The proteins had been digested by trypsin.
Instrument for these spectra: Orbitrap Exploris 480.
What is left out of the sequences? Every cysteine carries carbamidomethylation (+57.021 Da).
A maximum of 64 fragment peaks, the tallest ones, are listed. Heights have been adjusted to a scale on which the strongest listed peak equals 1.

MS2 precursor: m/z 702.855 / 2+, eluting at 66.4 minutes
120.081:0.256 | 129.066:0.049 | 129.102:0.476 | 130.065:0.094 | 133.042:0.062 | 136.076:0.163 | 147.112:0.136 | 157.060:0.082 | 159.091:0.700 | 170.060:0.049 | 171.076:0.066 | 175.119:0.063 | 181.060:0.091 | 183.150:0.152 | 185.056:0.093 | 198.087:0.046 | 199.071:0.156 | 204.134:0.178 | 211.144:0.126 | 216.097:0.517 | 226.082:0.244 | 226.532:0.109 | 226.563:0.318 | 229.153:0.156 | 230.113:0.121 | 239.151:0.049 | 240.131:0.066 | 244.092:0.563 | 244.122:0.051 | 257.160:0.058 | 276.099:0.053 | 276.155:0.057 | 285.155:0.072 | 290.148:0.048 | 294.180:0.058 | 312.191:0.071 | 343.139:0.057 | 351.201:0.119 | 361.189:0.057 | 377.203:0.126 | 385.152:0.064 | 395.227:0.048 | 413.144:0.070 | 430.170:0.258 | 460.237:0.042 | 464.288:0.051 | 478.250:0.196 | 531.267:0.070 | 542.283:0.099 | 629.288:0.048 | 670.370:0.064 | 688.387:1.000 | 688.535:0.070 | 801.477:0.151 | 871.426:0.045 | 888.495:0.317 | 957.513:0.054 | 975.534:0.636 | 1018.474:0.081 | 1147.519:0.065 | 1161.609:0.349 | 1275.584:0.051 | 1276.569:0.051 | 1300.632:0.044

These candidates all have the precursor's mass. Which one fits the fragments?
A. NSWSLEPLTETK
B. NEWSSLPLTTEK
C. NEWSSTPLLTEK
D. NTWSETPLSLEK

Which one? B, NEWSSLPLTTEK. Looking at matched b and y ions, we get 4 for A, 11 for B, 9 for C and 3 for D.

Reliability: 99%
Annotated peaks:
  129.102 y1-H2O
  147.112 y1
  159.091 imm. W
  183.150 int LP-CO
  211.144 int LP
  216.097 a2
  226.082 b2-H2O
  244.092 b2
  276.155 y2
  294.180 int PLT-H2O
  312.191 int PLT
  377.203 y3
  413.144 b3-NH3
  430.170 b3
  460.237 y4-H2O
  478.250 y4
  542.283 int PLTTE
  670.370 y6-H2O
  688.387 y6
  801.477 y7
  888.495 y8
  975.534 y9
  1161.609 y10